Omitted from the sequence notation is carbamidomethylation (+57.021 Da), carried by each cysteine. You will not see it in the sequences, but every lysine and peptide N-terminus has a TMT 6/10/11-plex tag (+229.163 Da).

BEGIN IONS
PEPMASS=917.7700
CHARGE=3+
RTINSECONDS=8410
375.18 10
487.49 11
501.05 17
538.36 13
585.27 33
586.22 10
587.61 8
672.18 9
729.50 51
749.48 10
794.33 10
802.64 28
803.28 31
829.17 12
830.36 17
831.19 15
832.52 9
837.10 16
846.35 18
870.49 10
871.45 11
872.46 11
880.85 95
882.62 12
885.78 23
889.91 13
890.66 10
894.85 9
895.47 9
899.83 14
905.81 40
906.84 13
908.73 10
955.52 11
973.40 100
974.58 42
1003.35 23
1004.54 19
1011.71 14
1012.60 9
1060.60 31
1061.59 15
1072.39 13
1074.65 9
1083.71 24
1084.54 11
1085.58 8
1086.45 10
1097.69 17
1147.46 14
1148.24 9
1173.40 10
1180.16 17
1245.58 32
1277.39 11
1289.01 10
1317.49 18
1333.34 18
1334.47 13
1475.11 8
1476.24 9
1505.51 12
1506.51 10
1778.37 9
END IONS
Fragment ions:
375.18 → y3
585.27 → y5
672.18 → y6
729.50 → y7
973.40 → y9
487.49 → y9(2+)
1060.60 → y10
1147.46 → y11
870.49 → b6
1072.39 → b8
1173.40 → b9
1317.49 → b11
803.28 → b14(2+)
846.35 → b15(2+)
889.91 → b16(2+)
1245.58 → b23(2+)
1289.01 → b24(2+)
955.52 → y9-18
880.85 → b16-18(2+)
1180.16 → y24(2+) or b22-18(2+)
586.22 → y5 isotope
974.58 → y9 isotope
1061.59 → y10 isotope
Top hit: YFSGGESDTGSSAESSPFGSPLLSR 99%
Modifications: only the fixed ones | Chemical formula: C116[13C]4H180N29[15N]O44 | Theoretical neutral mass: 2750.2874 Da | Precursor error: +0.3 ppm | Cleavages seen: 13 of 24 | Precursor neutral mass: 2750.288 Da | Order taken from the database: Y1-E6, S7-D8, G10-S11, S12-E14, P17-F18, P21-L22

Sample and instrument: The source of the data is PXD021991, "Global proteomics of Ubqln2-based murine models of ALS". The study's record names Homo sapiens and Mus musculus. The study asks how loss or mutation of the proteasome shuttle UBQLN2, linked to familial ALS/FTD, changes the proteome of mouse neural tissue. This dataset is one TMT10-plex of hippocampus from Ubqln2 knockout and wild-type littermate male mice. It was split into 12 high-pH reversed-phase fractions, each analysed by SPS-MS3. Urea lysis, reduction/alkylation, methanol-chloroform precipitation, LysC/trypsin digestion, TMT10-plex labelling, basic-pH reversed-phase fractionation (12 fractions), nanoLC C18 with SPS-MS3 on an Orbitrap Fusion. The digest was prepared with trypsin. Ions fragmented via CID. Fragments were measured at unit resolution, so match them within 0.5 m/z.